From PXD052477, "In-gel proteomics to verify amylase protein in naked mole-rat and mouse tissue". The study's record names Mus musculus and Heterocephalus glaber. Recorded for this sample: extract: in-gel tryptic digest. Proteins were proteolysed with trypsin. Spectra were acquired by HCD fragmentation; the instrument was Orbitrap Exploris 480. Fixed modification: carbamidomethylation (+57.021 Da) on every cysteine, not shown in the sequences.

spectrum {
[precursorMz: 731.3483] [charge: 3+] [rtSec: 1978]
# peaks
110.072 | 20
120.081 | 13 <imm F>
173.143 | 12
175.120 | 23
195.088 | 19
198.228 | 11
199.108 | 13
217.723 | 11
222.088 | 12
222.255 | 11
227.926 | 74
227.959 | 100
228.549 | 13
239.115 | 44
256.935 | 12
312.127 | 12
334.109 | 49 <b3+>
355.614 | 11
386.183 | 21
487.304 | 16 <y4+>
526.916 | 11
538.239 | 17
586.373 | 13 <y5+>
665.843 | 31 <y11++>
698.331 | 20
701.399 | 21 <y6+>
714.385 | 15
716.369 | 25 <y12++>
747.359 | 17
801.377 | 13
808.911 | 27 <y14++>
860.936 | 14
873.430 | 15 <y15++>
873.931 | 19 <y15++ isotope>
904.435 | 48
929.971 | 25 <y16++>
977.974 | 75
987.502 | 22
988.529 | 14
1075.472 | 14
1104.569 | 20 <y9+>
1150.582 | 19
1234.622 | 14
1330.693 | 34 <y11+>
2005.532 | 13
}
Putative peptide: DAM(+15.99)LEGQTPEQFQDVSRPK (confidence 0.99)
PTMs: oxidation on M3
Formula: C92H146N26O34S
Precursor error: +0.7 ppm
Backbone bonds with an ion: 9 of 18
Residues whose order the peaks leave open: D1-M3, G6-Q7, P9-E10, Q11-Q13, S16-K19